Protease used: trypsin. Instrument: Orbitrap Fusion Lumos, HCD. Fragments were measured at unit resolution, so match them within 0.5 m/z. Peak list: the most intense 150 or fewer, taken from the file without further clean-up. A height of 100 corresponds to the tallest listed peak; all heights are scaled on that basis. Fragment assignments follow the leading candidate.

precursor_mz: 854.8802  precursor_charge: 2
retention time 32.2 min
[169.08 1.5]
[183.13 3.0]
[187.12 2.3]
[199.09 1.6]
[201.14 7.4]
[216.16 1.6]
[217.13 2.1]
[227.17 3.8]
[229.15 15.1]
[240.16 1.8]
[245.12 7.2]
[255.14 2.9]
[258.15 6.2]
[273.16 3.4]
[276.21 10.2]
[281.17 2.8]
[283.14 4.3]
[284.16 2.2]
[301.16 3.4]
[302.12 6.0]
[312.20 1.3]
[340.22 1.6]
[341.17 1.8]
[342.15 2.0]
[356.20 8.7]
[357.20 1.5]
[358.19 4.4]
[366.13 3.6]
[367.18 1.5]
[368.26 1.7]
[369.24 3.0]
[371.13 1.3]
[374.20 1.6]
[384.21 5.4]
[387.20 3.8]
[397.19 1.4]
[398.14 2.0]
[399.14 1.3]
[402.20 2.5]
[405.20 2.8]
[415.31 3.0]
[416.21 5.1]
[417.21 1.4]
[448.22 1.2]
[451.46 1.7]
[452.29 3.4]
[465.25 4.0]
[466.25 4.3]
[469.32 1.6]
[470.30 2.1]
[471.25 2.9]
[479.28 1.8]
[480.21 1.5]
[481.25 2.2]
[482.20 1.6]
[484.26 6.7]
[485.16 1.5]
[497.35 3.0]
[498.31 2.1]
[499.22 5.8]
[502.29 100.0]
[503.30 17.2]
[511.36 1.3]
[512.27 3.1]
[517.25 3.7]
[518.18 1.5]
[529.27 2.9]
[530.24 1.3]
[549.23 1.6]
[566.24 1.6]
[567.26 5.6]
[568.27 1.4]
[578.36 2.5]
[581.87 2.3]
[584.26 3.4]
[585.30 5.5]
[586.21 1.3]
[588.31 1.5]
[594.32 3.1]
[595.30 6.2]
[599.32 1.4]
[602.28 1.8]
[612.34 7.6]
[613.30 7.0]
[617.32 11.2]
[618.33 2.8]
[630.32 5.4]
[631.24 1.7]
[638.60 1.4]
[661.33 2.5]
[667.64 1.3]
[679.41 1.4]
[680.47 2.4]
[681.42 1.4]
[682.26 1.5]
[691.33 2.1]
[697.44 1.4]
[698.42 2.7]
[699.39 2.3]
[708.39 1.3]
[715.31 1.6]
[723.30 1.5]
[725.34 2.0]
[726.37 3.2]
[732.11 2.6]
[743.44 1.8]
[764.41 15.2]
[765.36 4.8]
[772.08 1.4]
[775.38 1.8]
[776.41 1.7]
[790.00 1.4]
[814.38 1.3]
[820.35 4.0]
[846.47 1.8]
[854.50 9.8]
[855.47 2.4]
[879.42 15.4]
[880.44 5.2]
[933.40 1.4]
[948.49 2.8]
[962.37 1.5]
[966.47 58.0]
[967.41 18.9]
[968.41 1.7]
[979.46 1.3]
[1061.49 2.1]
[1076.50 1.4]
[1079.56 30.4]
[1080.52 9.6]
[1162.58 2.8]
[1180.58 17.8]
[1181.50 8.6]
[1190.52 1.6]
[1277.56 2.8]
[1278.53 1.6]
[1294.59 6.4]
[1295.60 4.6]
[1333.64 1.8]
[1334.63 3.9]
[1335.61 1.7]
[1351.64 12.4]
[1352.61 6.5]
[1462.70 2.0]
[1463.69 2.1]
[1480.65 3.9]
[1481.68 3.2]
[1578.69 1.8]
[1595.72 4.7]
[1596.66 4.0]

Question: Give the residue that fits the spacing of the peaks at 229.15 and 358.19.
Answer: Taking the difference yields 129.04, in agreement with glutamate (E), residue mass 129.04.

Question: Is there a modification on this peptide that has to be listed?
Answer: No, nothing to report.

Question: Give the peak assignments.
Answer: 276.21 is y2, 405.20 is y3, 502.29 is y4, 617.32 is y5, 764.41 is y6, 879.42 is y7, 966.47 is y8, 1079.56 is y9, 1180.58 is y10, 1294.59 is y11, 1351.64 is y12, 1480.65 is y13, 1595.72 is y14, 229.15 is b2, 358.19 is b3, 415.31 is b4, 529.27 is b5, 630.32 is b6, 258.15 is y2-H2O, 948.49 is y8-H2O, 1061.49 is y9-H2O, 1162.58 is y10-H2O, 1277.56 is y11-NH3, 1334.63 is y12-NH3, 1462.70 is y13-H2O, 1463.69 is y13-NH3, 512.27 is b5-NH3, 612.34 is b6-H2O, 725.34 is b7-H2O, 726.37 is b7-NH3, 201.14 is a2, 503.30 is y4 iso1, 530.24 is b5 iso1, 618.33 is y5 iso1, 631.24 is b6 iso1, 765.36 is y6 iso1, 880.44 is y7 iso1, 967.41 is y8 iso1, 1080.52 is y9 iso1, 1181.50 is y10 iso1, 1278.53 is y11-NH3 iso1, 1295.60 is y11 iso1, 1335.61 is y12-NH3 iso1, 1352.61 is y12 iso1, 1481.68 is y13 iso1, 1596.66 is y14 iso1

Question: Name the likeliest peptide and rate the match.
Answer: IDEGNTLSDFDPEEK - almost certain

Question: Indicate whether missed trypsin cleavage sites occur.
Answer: None present.

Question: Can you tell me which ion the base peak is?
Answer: The ion at m/z 502.29 is y4, corresponding to the last 4 residues (PEEK), charge 1+.